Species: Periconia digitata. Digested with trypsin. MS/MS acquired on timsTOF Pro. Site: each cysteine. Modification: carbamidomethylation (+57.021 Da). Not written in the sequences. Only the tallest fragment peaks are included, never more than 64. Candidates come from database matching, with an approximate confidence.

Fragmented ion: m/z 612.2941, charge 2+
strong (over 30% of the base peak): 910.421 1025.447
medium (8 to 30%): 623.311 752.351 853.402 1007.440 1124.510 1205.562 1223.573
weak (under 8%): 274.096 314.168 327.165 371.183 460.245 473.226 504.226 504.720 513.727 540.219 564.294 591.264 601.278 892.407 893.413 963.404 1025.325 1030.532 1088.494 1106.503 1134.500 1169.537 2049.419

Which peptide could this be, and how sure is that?
- VVDGTEYGEVR 0.99

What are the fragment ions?
ion	m/z
b3	314.168
y4	460.245
y9-H2O^2	504.226
y9-NH3^2	504.720
b6	601.278
y5	623.311
y6	752.351
y7	853.402
y8-H2O	892.407
y8	910.421
y9-H2O	1007.440
y9	1025.447
y10-H2O	1106.503
y10	1124.510
parent	1223.573

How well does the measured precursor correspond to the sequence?
Expected m/z 612.2988; deviation -7.6 ppm.